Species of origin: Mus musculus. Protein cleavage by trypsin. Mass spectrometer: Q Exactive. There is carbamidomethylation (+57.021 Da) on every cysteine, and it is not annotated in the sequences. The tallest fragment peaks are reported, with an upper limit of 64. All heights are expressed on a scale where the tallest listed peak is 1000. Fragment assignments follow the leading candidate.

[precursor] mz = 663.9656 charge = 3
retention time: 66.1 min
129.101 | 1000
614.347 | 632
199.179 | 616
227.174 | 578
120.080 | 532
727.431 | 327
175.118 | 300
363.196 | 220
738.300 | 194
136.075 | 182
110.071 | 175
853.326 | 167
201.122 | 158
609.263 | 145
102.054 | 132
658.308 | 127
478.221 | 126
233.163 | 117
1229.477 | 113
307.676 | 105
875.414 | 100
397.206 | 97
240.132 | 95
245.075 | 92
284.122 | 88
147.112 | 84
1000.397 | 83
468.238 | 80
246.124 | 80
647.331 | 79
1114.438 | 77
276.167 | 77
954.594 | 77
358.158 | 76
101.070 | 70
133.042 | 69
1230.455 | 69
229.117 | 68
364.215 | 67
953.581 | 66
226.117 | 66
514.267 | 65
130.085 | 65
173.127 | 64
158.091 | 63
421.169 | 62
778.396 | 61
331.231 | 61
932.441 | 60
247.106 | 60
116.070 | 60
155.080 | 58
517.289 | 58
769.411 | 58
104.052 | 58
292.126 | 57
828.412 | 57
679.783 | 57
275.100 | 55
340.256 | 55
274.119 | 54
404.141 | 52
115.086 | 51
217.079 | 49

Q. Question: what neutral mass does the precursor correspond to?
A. A neutral mass of 1988.875 Da follows from (m/z − 1.00728) × 3.

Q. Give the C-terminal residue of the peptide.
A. Residue: arginine (R).

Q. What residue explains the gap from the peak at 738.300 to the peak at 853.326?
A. gap=115.026; residue=aspartate (D); residue mass=115.027

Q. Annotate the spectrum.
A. y1 at 175.118, y3 at 363.196, y4 at 478.221, y5 at 609.263, y6 at 738.300, y7 at 853.326, y8 at 1000.397, y9 at 1114.438, y1-NH3 at 158.091, b2-H2O at 240.132, b4-H2O at 468.238, int(EDI) at 358.158, immonium E at 102.054, immonium M at 104.052, immonium F at 120.080

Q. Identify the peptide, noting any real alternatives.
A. KEDIFKDNFDEMDTSR (99%)